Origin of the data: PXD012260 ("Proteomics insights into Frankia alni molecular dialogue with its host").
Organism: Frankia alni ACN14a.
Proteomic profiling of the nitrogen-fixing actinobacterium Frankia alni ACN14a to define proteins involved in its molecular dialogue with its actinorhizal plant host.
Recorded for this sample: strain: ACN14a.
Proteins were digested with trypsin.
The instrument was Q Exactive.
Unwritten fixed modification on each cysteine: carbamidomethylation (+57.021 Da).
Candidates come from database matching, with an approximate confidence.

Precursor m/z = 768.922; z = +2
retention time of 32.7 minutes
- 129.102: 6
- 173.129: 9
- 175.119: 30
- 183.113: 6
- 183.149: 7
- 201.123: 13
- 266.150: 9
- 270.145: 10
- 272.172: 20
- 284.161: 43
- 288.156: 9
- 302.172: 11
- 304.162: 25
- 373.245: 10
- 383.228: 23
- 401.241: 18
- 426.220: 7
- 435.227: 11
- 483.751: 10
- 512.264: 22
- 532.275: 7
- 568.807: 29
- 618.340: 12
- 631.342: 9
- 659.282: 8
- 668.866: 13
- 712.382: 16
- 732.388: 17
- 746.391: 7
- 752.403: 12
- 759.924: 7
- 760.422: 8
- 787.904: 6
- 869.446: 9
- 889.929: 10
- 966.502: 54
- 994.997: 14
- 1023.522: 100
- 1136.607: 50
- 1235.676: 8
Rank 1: ISTVLGPHTVVEER - 99%
Molecular formula: C67H113N19O22 | Calculated mass: 1535.8308 Da | Intensity explained: 86% | Bonds covered: 12 of 13 | Species: Frankia alni
What each peak is: 175.119 y1; 304.162 y2; 532.275 y4; 631.342 y5; 732.388 y6; 869.446 y7; 435.227 y7++; 966.502 y8; 483.751 y8++; 1023.522 y9; 512.264 y9++; 1136.607 y10; 568.807 y10++; 1235.676 y11; 618.340 y11++; 668.866 y12++; 712.382 y13++; 201.123 b2; 302.172 b3; 401.241 b4; 426.220 y7-H2O++; 183.113 b2-H2O; 284.161 b3-H2O; 383.228 b4-H2O; 173.129 a2; 373.245 a4; 759.924 prec-H2O++; 270.145 STV-H2O internal; 288.156 STV internal; 760.422 prec-H2O++ iso1